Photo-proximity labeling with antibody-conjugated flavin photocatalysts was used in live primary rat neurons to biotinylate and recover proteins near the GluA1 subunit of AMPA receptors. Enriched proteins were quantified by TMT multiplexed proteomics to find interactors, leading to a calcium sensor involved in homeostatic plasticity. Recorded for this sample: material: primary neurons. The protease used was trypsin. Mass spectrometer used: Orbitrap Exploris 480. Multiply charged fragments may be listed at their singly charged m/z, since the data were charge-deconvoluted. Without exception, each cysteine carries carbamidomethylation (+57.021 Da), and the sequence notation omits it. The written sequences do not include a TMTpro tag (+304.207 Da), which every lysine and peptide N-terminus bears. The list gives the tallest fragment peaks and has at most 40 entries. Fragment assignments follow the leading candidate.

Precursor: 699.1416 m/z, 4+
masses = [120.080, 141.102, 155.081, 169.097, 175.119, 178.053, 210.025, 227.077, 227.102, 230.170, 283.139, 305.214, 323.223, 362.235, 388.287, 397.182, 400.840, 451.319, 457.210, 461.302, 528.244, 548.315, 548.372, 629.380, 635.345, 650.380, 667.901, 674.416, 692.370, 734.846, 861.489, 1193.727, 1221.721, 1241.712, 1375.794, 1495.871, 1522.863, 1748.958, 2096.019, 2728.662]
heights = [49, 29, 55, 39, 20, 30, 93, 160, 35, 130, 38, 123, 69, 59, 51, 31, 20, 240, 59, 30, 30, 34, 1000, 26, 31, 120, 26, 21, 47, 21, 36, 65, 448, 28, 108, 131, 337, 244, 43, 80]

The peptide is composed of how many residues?
Its length is 18 residues.

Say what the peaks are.
451.319 [y1]; 548.372 [y2]; 362.235 [b1]; 548.315 [b2]; 635.345 [b3]; 692.370 [b4]; 1221.721 [b6]; 1375.794 [b8]; 1522.863 [b9]; 1748.958 [b11]; 1193.727 [a6]; 141.102 [internal-PA-CO]; 155.081 [internal-GP]; 169.097 [internal-PA]; 227.102 [internal-PE]; 283.139 [internal-PAN]; 397.182 [internal-PANN]; 528.244 [internal-PGFPE]; 674.416 [internal-SGPK]; 120.080 [imm F]; 305.214 [whole tag]

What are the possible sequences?
GWSGPKPGFPEPANNTPK - very strong

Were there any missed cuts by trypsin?
The peptide contains none.

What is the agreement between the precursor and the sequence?
m/z (calc) = 699.1431; error = -2.1 ppm.